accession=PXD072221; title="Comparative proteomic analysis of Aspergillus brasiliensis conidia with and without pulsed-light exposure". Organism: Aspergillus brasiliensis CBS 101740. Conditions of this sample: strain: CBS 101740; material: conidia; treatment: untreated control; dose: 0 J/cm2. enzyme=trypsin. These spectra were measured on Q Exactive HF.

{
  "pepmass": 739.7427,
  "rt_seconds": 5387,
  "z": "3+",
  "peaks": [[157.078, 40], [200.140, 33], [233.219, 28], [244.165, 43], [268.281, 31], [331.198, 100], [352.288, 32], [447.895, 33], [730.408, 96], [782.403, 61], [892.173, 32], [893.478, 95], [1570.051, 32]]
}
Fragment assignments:
ion	m/z
y2	244.17
y3	331.20
y7	730.41
y8	893.48
b8-H2O	782.40
Top candidate: TGNVDLVTLALNLYTQGISPK
Conf.: 0.60
Precursor neutral mass: 2216.206 Da